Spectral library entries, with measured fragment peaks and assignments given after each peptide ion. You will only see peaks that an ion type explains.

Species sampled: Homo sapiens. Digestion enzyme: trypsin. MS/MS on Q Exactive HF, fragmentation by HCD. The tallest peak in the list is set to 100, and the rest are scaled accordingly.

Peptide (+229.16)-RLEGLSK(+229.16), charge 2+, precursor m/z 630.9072
{230.170, 100} (intact tag)
{376.276, 20} (y(1))
{386.272, 11} (b(1))
{434.267, 5} (b(6)-H2O²⁺)
{463.307, 8} (y(2))
{482.330, 4} (b(2)-NH3)
{600.405, 6} (a(3))
{611.372, 7} (b(3)-NH3)
{622.393, 44} (parent-NH3²⁺)
{628.399, 11} (b(3))
{633.415, 15} (y(4))
{668.394, 8} (b(4)-NH3)
{762.455, 6} (y(5))
{781.481, 4} (b(5)-NH3)
{875.540, 13} (y(6))
{885.535, 6} (b(6))
Confidence in the match: 0.99